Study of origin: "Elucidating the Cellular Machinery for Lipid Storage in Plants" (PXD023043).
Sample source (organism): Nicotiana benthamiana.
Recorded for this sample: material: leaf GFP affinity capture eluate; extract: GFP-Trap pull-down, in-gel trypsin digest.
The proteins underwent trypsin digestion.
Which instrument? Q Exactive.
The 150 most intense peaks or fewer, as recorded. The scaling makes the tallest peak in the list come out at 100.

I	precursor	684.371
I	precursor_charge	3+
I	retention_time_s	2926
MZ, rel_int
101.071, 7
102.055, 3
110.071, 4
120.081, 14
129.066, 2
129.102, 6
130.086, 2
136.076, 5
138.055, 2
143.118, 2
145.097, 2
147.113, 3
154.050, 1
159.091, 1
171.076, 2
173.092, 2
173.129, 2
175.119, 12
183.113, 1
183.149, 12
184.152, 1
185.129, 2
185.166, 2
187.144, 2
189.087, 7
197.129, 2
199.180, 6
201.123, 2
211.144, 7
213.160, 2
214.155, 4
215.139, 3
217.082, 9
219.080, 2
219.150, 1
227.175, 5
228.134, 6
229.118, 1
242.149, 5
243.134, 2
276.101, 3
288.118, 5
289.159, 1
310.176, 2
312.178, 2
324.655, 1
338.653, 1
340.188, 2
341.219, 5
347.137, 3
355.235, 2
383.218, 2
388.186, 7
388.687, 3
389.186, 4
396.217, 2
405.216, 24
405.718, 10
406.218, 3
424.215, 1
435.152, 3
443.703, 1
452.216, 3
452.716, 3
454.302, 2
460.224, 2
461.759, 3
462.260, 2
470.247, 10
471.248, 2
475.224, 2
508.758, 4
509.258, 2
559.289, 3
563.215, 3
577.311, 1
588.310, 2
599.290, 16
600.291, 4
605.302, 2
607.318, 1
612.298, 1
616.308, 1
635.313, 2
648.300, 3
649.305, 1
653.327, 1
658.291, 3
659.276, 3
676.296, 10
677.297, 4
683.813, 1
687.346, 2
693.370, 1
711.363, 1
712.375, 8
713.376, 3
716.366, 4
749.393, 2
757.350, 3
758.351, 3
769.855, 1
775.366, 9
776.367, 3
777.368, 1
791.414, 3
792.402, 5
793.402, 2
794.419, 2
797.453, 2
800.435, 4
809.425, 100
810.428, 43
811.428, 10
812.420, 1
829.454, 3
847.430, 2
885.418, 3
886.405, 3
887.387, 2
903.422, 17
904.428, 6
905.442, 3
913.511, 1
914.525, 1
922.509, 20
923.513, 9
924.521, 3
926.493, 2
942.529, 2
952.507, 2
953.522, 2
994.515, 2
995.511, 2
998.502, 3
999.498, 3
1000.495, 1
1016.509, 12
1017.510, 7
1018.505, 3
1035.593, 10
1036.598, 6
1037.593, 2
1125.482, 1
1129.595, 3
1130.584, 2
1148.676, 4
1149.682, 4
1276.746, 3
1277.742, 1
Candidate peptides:
1. SEAM[Oxidation]QLVQIIIPIESAHR (confident)
Mods: oxidation on M4
Matched intensity: 79%
Observed mass: 2050.091 Da
Order not fixed by the main ion series: S1-E2
Identified fragments:
ion	m/z
y1	175.119
y2	312.178
y3	383.218
y4	470.247
y5	599.290
y6	712.375
y7	809.425
y7^2	405.216
y8	922.509
y8^2	461.759
y9	1035.593
y10	1148.676
y11	1276.746
b2	217.082
b3	288.118
b4	435.152
b5	563.215
b6	676.296
b7	775.366
b8	903.422
b9	1016.509
b10	1129.595
y7-H2O	791.414
y7-NH3	792.402
b6-CH4SO	612.298
b6-H2O	658.291
b6-NH3	659.276
b7-CH4SO	711.363
b7-H2O	757.350
b8-H2O	885.418
b8-NH3	886.405
b9-CH4SO	952.507
b9-H2O	998.502
a2	189.087
a6	648.300
int IP-CO	183.149
int LV-CO	185.166
int II-CO	199.180
int IP	211.144
int LV	213.160
int QL-CO	214.155
int IE-CO	215.139
int AM[Oxidation]	219.080
int II	227.175
int VQ	228.134
int QL	242.149
int IE	243.134
int M[Oxidation]Q	276.101
int PIE	340.188
int QLV	341.219
int AM[Oxidation]Q	347.137
int QII	355.235
int M[Oxidation]QL	389.186
int LVQI	454.302
int AM[Oxidation]QL	460.224
int PIESAH	635.313
immonium Q	101.071
immonium E	102.055
immonium H	110.071
int IP-CO iso1	184.152
y7^2 iso1	405.718
y7^2 iso2	406.218
y8^2 iso1	462.260
y4 iso1	471.248
y5 iso1	600.291
a6 iso1	649.305
b6 iso1	677.297
y6 iso1	713.376
b7-H2O iso1	758.351
b7 iso1	776.367
b7 iso2	777.368
y7-NH3 iso1	793.402
y7 iso1	810.428
y7 iso2	811.428
b8 iso1	904.428
y8 iso1	923.513
y8 iso2	924.521
b9-H2O iso1	999.498
b9-H2O iso2	1000.495
b9 iso1	1017.510
b9 iso2	1018.505
y9 iso1	1036.598
y9 iso2	1037.593
y10 iso1	1149.682
y11 iso1	1277.742